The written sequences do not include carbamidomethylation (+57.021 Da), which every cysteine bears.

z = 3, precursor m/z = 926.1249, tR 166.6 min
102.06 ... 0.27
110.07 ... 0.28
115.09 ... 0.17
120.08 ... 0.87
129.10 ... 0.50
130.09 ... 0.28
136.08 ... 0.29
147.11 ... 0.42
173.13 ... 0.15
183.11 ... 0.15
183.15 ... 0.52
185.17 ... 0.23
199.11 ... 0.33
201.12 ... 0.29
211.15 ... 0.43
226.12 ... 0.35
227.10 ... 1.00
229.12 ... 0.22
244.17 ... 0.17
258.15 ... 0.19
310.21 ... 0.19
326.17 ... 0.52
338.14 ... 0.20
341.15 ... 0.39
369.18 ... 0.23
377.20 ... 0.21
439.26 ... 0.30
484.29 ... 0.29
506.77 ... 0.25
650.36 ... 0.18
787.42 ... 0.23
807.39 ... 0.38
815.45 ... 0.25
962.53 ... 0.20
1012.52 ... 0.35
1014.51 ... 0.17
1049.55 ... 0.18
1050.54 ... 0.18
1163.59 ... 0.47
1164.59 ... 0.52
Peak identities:
y1	147.11
y5	650.36
y6	787.42
y8	1012.52
y8^2+	506.77
y13^2+	807.39
b4	484.29
b7	815.45
b8	962.53
b9	1049.55
b10	1163.59
y1-18	129.10
y1-17	130.09
y2-18	258.15
b6-17^2+	326.17
a2	185.17
internal PQ	226.12
internal PQD	341.15
Imm-E	102.06
Imm-H	110.07
Imm-F	120.08
b10 isotope	1164.59
Peptide candidates: {"VLRDPSFFSNPQDFNPQHFLNEK": "probable"}
Mods: none; Formula: C127H182N34O37; Calculated monoisotopic mass: 2775.3405 Da; Mass error: +4.4 ppm; Protein match: Cytochrome P450 2A6 (CYP2A6, P11509); Precursor neutral mass: 2775.353 Da; Order taken from the database: V1-D4, P5-F7, P11-N15, P16-Q17, F19-E22

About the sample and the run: Sample origin: Homo sapiens. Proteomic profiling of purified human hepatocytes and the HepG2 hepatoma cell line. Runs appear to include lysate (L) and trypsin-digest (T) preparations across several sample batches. Peptides were fragmented with HCD.